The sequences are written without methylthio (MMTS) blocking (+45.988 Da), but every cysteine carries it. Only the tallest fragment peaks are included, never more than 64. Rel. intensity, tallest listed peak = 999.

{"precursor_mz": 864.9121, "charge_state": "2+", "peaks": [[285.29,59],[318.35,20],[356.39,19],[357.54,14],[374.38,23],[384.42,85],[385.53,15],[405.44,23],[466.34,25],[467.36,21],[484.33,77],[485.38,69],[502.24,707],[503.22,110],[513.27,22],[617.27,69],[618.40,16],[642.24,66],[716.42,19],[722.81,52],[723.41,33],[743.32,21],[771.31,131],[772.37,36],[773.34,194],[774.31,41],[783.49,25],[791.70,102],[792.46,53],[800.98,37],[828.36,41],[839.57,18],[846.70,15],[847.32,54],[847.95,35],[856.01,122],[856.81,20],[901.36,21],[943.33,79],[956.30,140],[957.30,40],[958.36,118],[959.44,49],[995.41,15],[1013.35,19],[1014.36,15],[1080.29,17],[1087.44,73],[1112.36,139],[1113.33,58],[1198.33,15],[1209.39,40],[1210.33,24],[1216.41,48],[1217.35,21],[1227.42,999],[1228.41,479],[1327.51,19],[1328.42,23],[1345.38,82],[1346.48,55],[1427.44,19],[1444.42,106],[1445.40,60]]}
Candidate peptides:
1. FHVEEEGKGVDPSGNK | confident, 99%
Calculated monoisotopic mass: 1727.8115 Da
Precursor error: -1.1 ppm
Explained intensity: 86%
Bonds covered: 11 of 15
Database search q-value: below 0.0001
Measured neutral mass: 1727.810 Da
Order not shown by the fragments: F1-H2, P12-S13, G14-K16
Fragment assignments: 318.35 = y(3), 502.24 = y(5), 617.27 = y(6), 773.34 = y(8), 901.36 = y(9), 958.36 = y(10), 1087.44 = y(11), 1216.41 = y(12), 1345.38 = y(13), 1444.42 = y(14), 722.81 = y(14)²⁺, 384.42 = b(3), 513.27 = b(4), 642.24 = b(5), 771.31 = b(6), 828.36 = b(7), 956.30 = b(8), 1013.35 = b(9), 1112.36 = b(10), 1227.42 = b(11), 484.33 = y(5)-H2O, 1328.42 = y(13)-NH3, 995.41 = b(9)-H2O, 1209.39 = b(11)-H2O, 743.32 = a(6), 791.70 = y(15)²⁺ or b(15)²⁺, 856.01 = parent-H2O²⁺, 385.53 = b(3)+i, 503.22 = y(5)+i, 618.40 = y(6)+i, 772.37 = b(6)+i, 774.31 = y(8)+i, 957.30 = b(8)+i, 959.44 = y(10)+i, 1014.36 = b(9)+i, 1113.33 = b(10)+i, 1217.35 = y(12)+i, 1228.41 = b(11)+i, 1346.48 = y(13)+i, 1445.40 = y(14)+i

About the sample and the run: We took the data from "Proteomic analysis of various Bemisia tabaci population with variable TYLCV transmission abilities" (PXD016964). The sample was sourced from Bemisia tabaci. Sample conditions: material: whole adult insects; medium: cotton seedlings. Digestion enzyme: trypsin. Measured on LTQ Orbitrap Velos. Fragment tolerance: 0.5 m/z.